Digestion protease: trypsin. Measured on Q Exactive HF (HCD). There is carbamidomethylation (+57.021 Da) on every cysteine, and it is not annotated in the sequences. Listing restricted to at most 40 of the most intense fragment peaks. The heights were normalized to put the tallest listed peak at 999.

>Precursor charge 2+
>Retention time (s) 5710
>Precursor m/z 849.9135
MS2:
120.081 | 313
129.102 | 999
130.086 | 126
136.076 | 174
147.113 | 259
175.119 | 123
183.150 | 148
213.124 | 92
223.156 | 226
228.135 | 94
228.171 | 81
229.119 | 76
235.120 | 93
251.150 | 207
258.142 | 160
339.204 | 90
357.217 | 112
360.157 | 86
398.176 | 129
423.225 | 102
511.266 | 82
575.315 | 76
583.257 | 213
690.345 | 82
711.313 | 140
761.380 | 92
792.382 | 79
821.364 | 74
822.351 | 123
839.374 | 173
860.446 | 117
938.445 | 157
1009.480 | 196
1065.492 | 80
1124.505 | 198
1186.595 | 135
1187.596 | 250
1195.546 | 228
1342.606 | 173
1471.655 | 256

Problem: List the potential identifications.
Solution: KVEFADAVQQCFEK
Confidence in the match: firm, 99%

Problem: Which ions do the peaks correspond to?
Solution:
- 129.102: y_1-H2O
- 120.081: imm F
- 147.113: y_1
- 1471.655: y_12
- 1195.546: y_10
- 583.257: y_4
- 1124.505: y_9
- 1009.480: y_8
- 839.374: y_6
- 1342.606: y_11
- 258.142: y_2-H2O
- 938.445: y_7
- 711.313: y_5
- 130.086: y_1-NH3
- 822.351: y_6-NH3
- 860.446: b_8
- 357.217: b_3
- 423.225: y_3
- 228.135: int VQ
- 761.380: b_7
- 339.204: b_3-H2O
- 690.345: b_6
- 228.171: b_2
- 229.119: int VE
- 575.315: b_5
- 821.364: y_6-H2O

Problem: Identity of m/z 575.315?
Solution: You are looking at b_5 at m/z 575.315, which corresponds to the first 5 residues (KVEFA), charge 1+.